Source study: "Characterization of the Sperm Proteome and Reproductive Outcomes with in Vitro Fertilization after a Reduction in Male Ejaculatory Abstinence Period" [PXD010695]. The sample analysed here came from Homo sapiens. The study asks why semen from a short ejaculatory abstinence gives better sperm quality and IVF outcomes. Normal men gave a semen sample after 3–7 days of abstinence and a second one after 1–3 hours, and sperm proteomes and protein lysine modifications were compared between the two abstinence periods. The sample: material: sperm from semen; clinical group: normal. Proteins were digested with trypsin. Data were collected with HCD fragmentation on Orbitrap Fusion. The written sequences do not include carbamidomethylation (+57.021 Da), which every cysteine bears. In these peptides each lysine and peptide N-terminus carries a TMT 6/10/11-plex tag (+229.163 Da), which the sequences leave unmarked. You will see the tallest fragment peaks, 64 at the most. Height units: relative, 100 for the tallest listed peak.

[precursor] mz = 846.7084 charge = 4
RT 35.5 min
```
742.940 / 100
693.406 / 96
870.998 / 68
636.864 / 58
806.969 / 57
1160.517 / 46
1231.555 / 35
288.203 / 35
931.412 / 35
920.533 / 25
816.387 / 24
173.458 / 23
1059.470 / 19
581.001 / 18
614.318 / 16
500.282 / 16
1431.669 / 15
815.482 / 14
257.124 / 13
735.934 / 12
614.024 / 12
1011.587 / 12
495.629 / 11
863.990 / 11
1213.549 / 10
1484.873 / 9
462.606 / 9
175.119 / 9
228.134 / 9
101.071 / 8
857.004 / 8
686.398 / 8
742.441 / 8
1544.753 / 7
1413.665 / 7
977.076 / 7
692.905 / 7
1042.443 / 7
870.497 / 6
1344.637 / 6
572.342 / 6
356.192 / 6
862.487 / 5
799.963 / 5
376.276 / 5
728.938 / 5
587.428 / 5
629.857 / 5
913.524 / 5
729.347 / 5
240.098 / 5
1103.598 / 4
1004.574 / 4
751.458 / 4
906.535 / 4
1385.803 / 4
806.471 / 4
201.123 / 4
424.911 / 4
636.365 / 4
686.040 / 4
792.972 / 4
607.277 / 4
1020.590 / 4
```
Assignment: KPTETQELVQQVLSLATQDSDNPDLR
ID confidence: very high
Formula: C139[13C]8H245N37[15N]2O51; Monoisotopic mass: 3382.7986 Da; Matched intensity: 77%; Backbone bonds with an ion: 19 of 25; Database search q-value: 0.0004; From protein: AP-1 complex subunit beta-1 (AP1B1, Q10567); Measured neutral mass: 3382.804 Da; Order taken from the database: P2-Q6, D21-N22, P23-D24
Fragment matches: 101.071 immonium Q, 175.119 y1, 201.123 internal LS, 228.134 internal VQ, 257.124 internal QQ, 288.203 y2, 356.192 internal VQQ, 500.282 y4, 572.342 b6^2+, 587.428 b1, 607.277 y11-H2O^2+, 636.864 b7^2+, 693.406 b8^2+, 729.347 y6, 742.940 b9^2+, 806.969 b10^2+, 816.387 y7, 862.487 b11-NH3^2+, 870.998 b11^2+, 920.533 b12^2+, 931.412 y8, 977.076 b13^2+, 1011.587 b14-H2O^2+, 1020.590 b14^2+, 1042.443 y9-NH3, 1059.470 y9, 1160.517 y10, 1213.549 y11-H2O, 1231.555 y11, 1344.637 y12, 1385.803 b8, 1413.665 y13-H2O, 1431.669 y13, 1484.873 b9, 1544.753 y14